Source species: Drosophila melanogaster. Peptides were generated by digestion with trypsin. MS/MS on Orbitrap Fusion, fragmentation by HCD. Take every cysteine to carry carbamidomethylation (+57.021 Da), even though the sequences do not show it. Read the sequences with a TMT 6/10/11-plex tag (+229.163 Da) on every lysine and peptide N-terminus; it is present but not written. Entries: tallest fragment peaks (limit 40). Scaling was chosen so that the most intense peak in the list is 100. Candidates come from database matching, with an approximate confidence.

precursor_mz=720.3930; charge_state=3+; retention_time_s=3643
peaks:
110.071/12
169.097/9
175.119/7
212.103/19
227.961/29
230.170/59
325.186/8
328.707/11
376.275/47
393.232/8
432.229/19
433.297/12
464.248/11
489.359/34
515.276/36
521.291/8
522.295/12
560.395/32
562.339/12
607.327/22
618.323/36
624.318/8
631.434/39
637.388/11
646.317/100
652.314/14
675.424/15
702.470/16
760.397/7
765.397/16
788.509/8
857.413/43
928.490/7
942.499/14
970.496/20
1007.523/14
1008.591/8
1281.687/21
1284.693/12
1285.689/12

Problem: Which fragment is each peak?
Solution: internal PN 212.103, whole tag 230.170, internal PNI 325.186, y1 376.275, y2 489.359, b4 515.276, y3 560.395, a5 618.323, y4 631.434, b5 646.317, y5 702.470, b7 857.413, a8 942.499, b8 970.496

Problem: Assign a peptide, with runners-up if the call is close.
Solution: GGNGMPNITNGNTAAALK (99%)

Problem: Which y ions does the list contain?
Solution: y1, y2, y3, y4 and y5.

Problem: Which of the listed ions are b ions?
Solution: b4, b5, b7 and b8.

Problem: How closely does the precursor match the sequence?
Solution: The error is +0.1 ppm, given a calculated m/z of 720.3930.

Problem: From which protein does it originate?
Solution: Trailer hitch, isoform H (tral, M9PF20), residues 597 to 614.